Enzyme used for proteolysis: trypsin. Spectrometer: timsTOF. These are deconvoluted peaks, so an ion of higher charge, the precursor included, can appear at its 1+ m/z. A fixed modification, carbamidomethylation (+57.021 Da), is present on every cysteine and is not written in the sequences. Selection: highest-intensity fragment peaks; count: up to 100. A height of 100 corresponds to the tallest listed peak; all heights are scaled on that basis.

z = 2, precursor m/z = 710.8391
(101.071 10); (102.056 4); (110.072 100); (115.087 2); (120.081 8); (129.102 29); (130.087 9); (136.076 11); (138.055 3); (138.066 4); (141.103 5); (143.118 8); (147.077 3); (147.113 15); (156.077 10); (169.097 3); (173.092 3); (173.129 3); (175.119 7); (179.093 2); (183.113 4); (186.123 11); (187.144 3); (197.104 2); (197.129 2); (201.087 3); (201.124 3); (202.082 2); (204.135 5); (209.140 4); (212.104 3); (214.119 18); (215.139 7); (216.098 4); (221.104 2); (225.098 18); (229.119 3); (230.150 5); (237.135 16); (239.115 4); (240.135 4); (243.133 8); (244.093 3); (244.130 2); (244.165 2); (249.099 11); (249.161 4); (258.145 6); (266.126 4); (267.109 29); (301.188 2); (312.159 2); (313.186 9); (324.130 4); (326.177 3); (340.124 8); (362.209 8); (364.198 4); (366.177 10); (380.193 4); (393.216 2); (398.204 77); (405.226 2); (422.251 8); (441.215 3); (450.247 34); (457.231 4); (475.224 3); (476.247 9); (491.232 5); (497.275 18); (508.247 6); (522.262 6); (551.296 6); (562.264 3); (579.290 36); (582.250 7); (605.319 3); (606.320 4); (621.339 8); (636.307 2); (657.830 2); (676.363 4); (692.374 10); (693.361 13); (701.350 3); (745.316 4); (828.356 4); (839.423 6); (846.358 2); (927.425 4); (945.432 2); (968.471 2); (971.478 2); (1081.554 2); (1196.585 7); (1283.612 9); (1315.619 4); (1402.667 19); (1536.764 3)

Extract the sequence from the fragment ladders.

Neutral precursor mass: 1419.664 Da, from m/z 710.8391 at charge 2+.

y series (read from the C-terminus; start 19.018, water plus a proton):
y1 147.113: +128.095 = K
y 476.247: +329.134 = an unassigned stretch
y 676.363: +200.116 = a gap (could be L/I + S, or T + V, in either order)
y 839.423: +163.060 = Y
y 968.471: +129.048 = E
y 1081.554: +113.083 = L/I
y 1196.585: +115.031 = D
y 1283.612: +87.027 = S
Step from the final y ion to the whole peptide (MH+): 137.06 = H

b series from the N-terminal end, starting value H+ (1.007):
b2 225.098: +224.091 = a gap (could be H + S, in either order)
b3 340.124: +115.026 = D
b5 582.250: +242.126 = a gap (could be E + L/I, or K + N, in either order)
b6 745.316: +163.066 = Y
b7 846.358: +101.042 = T
b8 945.432: +99.074 = V

Result: HSDLEYTV<329.134>K, incomplete where a mass is shown. L = Leu or Ile.

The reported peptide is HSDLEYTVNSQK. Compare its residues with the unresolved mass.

Gap 329.134 -> NSQ (329.134)
The whole peptide comes to 1419.663 Da, against 1419.664 measured.

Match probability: 99%
Peaks accounted for:
147.113: y1 +K
476.247: y4 +NSQ
676.363: y6 +TV
839.423: y7 +Y
968.471: y8 +E
1081.554: y9 +L
1196.585: y10 +D
1283.612: y11 +S
225.098: b2 +HS
340.124: b3 +D
582.250: b5 +LE
745.316: b6 +Y
846.358: b7 +T
945.432: b8 +V
129.102: y1-H2O
130.087: y1-NH3
258.145: y2-NH3
828.356: b7-H2O
927.425: b8-H2O
197.104: a2
101.071: Q immonium
102.056: E immonium
110.072: H immonium
136.076: Y immonium